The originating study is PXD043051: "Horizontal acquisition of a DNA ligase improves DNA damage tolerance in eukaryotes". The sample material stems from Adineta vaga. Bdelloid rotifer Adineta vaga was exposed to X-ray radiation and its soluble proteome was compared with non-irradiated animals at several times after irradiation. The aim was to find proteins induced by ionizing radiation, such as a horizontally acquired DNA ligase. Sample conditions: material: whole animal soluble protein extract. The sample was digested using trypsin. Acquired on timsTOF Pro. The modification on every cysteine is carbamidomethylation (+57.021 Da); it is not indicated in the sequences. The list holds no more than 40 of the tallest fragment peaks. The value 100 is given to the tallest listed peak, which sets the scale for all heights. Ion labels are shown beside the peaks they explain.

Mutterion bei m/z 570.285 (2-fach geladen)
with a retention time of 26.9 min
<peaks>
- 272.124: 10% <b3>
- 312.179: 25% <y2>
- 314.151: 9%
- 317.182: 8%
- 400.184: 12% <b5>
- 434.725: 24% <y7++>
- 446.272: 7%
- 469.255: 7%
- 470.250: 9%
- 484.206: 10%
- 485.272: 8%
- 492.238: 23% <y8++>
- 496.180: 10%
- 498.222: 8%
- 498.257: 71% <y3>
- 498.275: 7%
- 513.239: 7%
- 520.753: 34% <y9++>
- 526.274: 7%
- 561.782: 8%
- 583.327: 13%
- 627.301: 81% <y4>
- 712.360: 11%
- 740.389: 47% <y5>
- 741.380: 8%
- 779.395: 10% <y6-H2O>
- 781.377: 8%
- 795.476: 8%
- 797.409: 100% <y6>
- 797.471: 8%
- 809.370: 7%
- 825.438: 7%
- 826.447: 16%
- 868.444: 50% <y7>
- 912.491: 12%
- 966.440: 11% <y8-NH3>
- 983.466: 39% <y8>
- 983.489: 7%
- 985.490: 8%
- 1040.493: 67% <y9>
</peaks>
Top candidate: VGDAGLEWHR
Chance of being right: 99%
Elemental formula: C50H74N16O15; Monoisotopic mass: 1138.5520 Da; Matched intensity: 73%; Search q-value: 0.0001